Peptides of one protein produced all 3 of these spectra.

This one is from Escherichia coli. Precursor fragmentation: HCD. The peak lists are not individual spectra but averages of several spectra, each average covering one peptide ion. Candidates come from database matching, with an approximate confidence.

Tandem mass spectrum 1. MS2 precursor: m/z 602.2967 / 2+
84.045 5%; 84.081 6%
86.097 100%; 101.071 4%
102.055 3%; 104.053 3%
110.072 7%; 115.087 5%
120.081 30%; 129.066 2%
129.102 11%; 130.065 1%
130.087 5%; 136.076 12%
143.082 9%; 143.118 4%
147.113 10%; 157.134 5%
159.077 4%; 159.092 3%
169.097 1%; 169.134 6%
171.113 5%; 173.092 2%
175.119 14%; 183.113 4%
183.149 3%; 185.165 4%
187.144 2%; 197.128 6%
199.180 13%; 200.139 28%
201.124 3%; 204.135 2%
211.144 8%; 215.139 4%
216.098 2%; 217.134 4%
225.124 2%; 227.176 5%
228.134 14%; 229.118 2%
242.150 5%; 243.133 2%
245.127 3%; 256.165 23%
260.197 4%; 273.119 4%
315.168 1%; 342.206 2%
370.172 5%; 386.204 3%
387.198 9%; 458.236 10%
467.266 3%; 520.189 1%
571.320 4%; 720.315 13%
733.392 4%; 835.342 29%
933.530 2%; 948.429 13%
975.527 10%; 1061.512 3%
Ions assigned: 175.12: y1 +R | 387.20: y3 +PD | 458.24: y4 +A | 571.32: y5 +L | 720.32: y6 +C(mmts) | 835.34: y7 +D | 948.43: y8 +I | 1061.51: y9 +L | 143.08: b2 +AA | 256.17: b3 +L | 273.12: y2-NH3 | 370.17: y3-NH3 | 115.09: a2 | 169.10: int AP | 199.18: int LI-CO | 201.12: int ID-CO | 227.18: int LI | 229.12: int ID | 342.21: int LID | 86.10: Imm-L/I
Candidate sequences:
1) AALIDC(mmts)LAPDR (near certain)

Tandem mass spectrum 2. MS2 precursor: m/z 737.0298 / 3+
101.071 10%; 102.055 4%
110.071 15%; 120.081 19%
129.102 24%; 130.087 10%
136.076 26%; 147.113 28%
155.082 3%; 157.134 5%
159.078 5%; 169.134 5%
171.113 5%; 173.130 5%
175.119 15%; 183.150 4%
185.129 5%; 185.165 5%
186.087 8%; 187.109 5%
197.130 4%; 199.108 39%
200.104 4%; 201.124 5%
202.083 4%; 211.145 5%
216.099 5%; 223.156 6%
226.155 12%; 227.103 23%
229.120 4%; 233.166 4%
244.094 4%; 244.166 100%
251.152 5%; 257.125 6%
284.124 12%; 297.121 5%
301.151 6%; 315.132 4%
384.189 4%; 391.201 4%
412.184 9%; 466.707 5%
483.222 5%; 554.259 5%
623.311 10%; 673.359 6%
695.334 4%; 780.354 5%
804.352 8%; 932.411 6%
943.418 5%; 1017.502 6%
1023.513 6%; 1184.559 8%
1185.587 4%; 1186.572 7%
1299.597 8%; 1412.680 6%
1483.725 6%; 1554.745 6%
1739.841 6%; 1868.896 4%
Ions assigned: 147.11: y1 +K | 244.17: y2 +P | 695.33: y6 | 227.10: b2 +PE | 284.12: b3 +G | 412.18: b4 +Q | 483.22: b5 +A | 554.26: b6 +A | 1023.51: b10 | 1186.57: b11 +Y | 129.10: y1-H2O | 130.09: y1-NH3 | 226.16: y2-H2O | 199.11: a2 | 384.19: a4 | 157.13: int AL-CO | 173.13: int LS-CO | 185.13: int AL | 186.09: int GQ | 200.10: int QA | 201.12: int LS | 202.08: int SN | 216.10: int SQ | 229.12: int LD | 244.09: int DQ | 257.13: int GQA | 297.12: int EGQ-H2O | 315.13: int EGQ | 101.07: Imm-Q | 102.06: Imm-E | 136.08: Imm-Y
Candidate sequences:
1) PEGQAALDQLYSQLSNLDPK plus a sodium ion in place of a proton (+21.982 Da), site not determined (near certain)

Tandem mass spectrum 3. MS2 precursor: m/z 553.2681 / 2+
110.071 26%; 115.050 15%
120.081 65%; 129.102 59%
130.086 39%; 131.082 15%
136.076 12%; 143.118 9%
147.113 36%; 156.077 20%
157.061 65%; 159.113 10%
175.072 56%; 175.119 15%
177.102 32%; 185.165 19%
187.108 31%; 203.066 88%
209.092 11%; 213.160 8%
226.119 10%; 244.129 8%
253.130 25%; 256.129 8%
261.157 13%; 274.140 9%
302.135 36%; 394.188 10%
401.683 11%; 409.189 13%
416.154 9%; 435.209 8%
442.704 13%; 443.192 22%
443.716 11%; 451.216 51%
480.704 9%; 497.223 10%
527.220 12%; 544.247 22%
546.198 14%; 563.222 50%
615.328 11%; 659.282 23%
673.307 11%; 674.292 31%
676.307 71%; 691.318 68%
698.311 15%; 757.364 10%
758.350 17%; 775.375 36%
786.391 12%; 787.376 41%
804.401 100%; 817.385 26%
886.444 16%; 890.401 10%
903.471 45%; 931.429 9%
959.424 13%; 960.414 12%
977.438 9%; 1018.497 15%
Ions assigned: 544.25: y4 | 691.32: y5 +F | 804.40: y6 +L | 903.47: y7 +V | 1018.50: y8 +D | 203.07: b2 +SD | 302.14: b3 +V | 527.22: y4-NH3 | 674.29: y5-NH3 | 787.38: y6-NH3 | 394.19: y6-NH3²⁺ | 886.44: y7-NH3 | 175.07: a2 | 274.14: a3 | 185.17: int VL-CO | 213.16: int VL | 261.16: int LF | 409.19: int FNF | 120.08: Imm-F
Candidate sequences:
1) SDVLFNFNK plus a sodium ion in place of a proton (+21.982 Da), site not determined (near certain)

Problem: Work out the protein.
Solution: Outer membrane protein A (ompA, P0A910).

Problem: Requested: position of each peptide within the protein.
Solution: SDVLFNFNK (219-227), PEGQAALDQLYSQLSNLDPK (232-251), AALIDCLAPDR (318-328).

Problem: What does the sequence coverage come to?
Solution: covered=40; length=346 residues; coverage=12%